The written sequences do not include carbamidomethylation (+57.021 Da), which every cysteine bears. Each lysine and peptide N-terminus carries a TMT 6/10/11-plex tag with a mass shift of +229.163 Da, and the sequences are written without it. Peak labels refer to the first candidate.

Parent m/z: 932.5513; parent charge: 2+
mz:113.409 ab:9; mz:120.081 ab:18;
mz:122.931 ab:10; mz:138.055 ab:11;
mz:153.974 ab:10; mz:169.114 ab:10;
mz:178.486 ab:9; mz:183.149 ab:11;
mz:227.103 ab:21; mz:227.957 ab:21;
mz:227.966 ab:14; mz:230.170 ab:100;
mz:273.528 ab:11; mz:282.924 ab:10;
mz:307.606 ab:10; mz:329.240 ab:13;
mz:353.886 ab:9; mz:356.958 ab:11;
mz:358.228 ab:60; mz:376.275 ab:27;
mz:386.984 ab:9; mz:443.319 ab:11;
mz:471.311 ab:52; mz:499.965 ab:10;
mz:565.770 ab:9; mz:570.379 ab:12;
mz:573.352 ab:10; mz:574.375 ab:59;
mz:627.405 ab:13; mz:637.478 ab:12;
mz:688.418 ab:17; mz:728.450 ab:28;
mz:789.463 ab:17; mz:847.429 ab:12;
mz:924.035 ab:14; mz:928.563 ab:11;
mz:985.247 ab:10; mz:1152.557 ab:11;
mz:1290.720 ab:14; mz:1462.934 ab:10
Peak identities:
- y1, 376.28
- y3, 574.38
- y4, 688.42
- y5, 789.46
- b1, 358.23
- b2, 471.31
- b3, 570.38
- b4, 627.41
- b5, 728.45
- b7, 928.56
- b10, 1290.72
- a2, 443.32
- precursor-NH3++, 924.04
- imm(F), 120.08
- intact tag, 230.17
Assignment: QIVGTISFTNPTK
Chance of being right: 0.99
PTMs: only the fixed ones | Molecular formula: C79[13C]8H144N18[15N]2O24 | Cleavages seen: 10 of 12 | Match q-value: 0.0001 | Observed mass: 1863.088 Da | Residues the ladder does not order: I6-S7, P11-T12

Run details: In terms of species, the sample is from Drosophila melanogaster. The sample: material: embryos; time: 18-24 h after egg laying; extract: anti-HA immunoprecipitation; mixed conditions: BRWD3-HA IP and Oregon-R control IP, 3 replicates each. Cleaved with trypsin. Setup: Orbitrap Fusion, HCD.